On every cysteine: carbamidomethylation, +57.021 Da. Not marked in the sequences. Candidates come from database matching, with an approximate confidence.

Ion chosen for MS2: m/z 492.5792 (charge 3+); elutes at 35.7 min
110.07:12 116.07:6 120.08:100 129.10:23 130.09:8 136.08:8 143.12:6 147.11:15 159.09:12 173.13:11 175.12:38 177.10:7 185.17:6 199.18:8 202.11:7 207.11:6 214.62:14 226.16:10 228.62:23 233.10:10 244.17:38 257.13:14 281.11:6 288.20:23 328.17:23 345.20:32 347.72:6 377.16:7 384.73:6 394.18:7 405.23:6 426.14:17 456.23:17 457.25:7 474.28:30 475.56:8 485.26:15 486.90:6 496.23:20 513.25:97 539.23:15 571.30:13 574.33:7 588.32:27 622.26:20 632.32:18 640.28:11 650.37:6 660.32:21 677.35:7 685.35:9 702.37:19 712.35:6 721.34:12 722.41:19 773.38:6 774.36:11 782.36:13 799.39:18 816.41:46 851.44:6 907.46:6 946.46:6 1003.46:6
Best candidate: RGNQGFNNNWLR (99%)
PTMs: none | Calculated monoisotopic mass: 1474.7178 Da | Mass error: -1.4 ppm | Bond coverage: 9 of 11 | Species: Homo sapiens | Measured neutral mass: 1474.716 Da | Order not shown by the fragments: R1-N3
Peaks accounted for: 175.12 -> y1, 288.20 -> y2, 474.28 -> y3, 588.32 -> y4, 702.37 -> y5, 816.41 -> y6, 328.17 -> b3, 456.23 -> b4, 228.62 -> b4²⁺, 513.25 -> b5, 257.13 -> b5²⁺, 660.32 -> b6, 774.36 -> b7, 457.25 -> y3-NH3, 571.30 -> y4-NH3, 685.35 -> y5-NH3, 799.39 -> y6-NH3, 946.46 -> y7-NH3, 496.23 -> b5-NH3, 485.26 -> a5, 632.32 -> a6, 486.90 -> p-NH3³⁺, 120.08 -> imm. F, 159.09 -> imm. W

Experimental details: Species sampled: Homo sapiens. Fragmentation was carried out by HCD.